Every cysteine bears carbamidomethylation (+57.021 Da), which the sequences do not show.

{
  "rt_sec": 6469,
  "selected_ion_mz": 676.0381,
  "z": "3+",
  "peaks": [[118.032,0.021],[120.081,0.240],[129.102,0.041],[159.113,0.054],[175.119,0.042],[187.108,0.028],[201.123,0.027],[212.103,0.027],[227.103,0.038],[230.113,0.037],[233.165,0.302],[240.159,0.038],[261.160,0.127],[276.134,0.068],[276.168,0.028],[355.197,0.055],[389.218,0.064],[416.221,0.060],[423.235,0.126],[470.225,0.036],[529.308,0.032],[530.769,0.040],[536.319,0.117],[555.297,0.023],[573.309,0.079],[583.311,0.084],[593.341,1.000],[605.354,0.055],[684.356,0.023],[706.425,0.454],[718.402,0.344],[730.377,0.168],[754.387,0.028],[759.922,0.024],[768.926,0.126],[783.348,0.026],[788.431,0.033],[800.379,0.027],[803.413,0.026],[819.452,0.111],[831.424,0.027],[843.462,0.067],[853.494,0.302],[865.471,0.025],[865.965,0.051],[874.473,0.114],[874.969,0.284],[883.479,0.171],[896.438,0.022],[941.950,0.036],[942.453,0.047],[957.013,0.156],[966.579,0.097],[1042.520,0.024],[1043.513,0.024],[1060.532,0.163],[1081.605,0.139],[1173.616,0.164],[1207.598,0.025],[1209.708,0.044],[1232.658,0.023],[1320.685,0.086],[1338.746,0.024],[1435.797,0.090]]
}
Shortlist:
  IFQTTPEKDLFIGLFTR	99%
Modifications: none; Formula: C96H148N22O26; Calculated monoisotopic mass: 2025.0935 Da; Protein's organism: Saccharomyces cerevisiae; Neutral mass: 2025.092 Da; Order taken from the database: none
Peak labels: y1 175.119, y2 276.168, y3 423.235, y4 536.319, y5 593.341, y6 706.425, y7 853.494, y8 966.579, y9 1081.605, y10 1209.708, y10(2+) 605.354, y11 1338.746, y12 1435.797, y12(2+) 718.402, y13(2+) 768.926, y14(2+) 819.452, y15(2+) 883.479, y16(2+) 957.013, b2 261.160, b3 389.218, b9 1060.532, b9(2+) 530.769, b10 1173.616, b11 1320.685, y13-18(2+) 759.922, y15-18(2+) 874.473, y15-17(2+) 874.969, b5-18 573.309, b7-17 800.379, b9-18 1042.520, b9-17 1043.513, a2 233.165, int. QT-18 212.103, int. PE 227.103, int. QT 230.113, int. FQ 276.134, int. PEK 355.197, int. PEKD 470.225, int. PEKDL 583.311, int. PEKDLF 730.377, imm. F 120.081

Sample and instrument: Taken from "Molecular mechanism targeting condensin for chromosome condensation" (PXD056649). The sample was prepared from Saccharomyces cerevisiae. Crosslinking mass spectrometry of recombinant budding yeast proteins to map how the shugoshin Sgo1 binds the condensin subunit Ycg1. Full-length Sgo1 with the condensin holo-complex, and an Sgo1 fragment (350-590) with a Ycg1-Brn1 subcomplex, were crosslinked with BS3 or EDC and the crosslinked bands were digested and analysed. enzyme=trypsin. The spectra were recorded on Orbitrap Fusion Lumos.